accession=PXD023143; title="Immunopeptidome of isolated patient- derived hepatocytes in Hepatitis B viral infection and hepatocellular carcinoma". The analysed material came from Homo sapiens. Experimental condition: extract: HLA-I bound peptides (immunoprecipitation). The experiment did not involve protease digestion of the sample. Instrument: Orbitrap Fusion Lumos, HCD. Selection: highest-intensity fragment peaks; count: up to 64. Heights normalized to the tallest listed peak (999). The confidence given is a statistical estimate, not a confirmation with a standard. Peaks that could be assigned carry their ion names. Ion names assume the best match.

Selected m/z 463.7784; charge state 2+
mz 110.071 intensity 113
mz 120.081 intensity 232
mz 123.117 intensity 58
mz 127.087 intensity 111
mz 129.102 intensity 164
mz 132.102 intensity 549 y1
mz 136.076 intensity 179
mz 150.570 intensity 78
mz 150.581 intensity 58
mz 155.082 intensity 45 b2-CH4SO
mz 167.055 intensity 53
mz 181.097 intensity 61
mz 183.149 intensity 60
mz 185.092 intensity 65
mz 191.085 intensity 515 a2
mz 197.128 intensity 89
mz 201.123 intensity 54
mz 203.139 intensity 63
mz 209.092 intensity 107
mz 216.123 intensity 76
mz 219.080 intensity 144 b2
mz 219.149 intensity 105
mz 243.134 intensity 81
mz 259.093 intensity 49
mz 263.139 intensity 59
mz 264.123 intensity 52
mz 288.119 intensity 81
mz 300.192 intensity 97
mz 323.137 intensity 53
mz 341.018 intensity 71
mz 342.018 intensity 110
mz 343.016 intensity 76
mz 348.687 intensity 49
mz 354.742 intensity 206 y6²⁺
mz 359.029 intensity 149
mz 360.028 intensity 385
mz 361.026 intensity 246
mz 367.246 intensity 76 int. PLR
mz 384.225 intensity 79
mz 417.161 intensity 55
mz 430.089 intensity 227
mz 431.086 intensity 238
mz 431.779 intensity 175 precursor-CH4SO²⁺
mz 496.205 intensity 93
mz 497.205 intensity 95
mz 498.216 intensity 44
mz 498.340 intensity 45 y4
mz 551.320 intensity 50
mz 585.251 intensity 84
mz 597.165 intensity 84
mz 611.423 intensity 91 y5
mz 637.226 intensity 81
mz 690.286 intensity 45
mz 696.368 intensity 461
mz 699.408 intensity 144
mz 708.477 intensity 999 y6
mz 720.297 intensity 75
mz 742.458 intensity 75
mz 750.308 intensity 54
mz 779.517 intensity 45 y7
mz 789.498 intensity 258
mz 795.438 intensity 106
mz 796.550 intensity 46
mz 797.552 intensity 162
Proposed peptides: {"M[Oxidation]APLRPLL": 0.98}
PTMs: oxidation on M1
Calculated monoisotopic mass: 925.5419 Da
Precursor error: +0.4 ppm
Explained intensity: 33%
Backbone bonds with an ion: 5 of 7
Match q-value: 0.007
Protein match: Vitronectin (VTN, P04004)
Precursor neutral mass: 925.542 Da
Residues whose order the peaks leave open: R5-L7